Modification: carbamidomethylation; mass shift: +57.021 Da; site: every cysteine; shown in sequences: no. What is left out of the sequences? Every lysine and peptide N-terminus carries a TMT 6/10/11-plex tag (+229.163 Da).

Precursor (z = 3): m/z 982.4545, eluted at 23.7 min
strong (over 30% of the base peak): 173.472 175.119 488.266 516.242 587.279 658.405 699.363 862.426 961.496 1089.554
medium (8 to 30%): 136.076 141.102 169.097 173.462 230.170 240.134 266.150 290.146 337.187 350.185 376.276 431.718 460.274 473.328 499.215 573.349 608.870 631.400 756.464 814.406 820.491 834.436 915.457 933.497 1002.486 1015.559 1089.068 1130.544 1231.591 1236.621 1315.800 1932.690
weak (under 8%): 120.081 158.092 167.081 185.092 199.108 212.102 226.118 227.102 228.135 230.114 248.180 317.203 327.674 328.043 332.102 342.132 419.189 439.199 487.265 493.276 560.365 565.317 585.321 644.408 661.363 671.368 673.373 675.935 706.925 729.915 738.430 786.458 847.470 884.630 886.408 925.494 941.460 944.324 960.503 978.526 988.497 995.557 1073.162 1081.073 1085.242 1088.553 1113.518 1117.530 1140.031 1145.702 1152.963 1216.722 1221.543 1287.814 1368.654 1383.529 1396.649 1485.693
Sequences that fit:
1) SGNPNYVQFCGNM[Oxidation]TQSTNLAPEDR [99%]
Formula: C119[13C]4H190N35[15N]O44S2
Calculated mass: 2944.3283 Da
Mass error: +4.5 ppm
Intensity explained: 59%
Backbone bonds with an ion: 19 of 23
Protein: Adenylyltransferase and sulfurtransferase uba4 (uba4, G0SC54)
Protein positions: 296-319
Protein's organism: Chaetomium thermophilum
Measured neutral mass: 2944.342 Da
Order not fixed by the main ion series: G2-N3, G11-M13, N18-L19
Fragment assignments: immonium F = 120.081; immonium Y = 136.076; AP-CO internal = 141.102; y1-NH3 = 158.092; AP internal = 169.097; y1 = 175.119; PE-CO internal = 199.108; NP internal = 212.102; PE internal = 227.102; VQ internal = 228.135; TQ internal = 230.114; cleaved tag = 230.170; y2 = 290.146; b1 = 317.203; CGN internal = 332.102; PED internal = 342.132; y3 = 419.189; a3 = 460.274; b3 = 488.266; y4-NH3 = 499.215; y4 = 516.242; b4 = 585.321; y5 = 587.279; a5 = 671.368; b5 = 699.363; y7 = 814.406; a6 = 834.436; b6 = 862.426; y8 = 915.457; a7 = 933.497; b7 = 961.496; y9 = 1002.486; b8 = 1089.554; y10-NH3 = 1113.518; y10 = 1130.544; y11 = 1231.591; b9 = 1236.621; a10 = 1368.654; b10 = 1396.649; y14-CH4SO = 1485.693

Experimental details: The sample under study is from Thermochaetoides thermophila. Sample details: strain: CGMCC 3.17990; material: mycelium; medium: CCM medium; time: 3 days growth; temperature: 30, 50 and 55 °C mixed in one TMT set; fraction: 1. Enzyme used for proteolysis: trypsin. Instrument: Q Exactive Plus (fragmentation by HCD).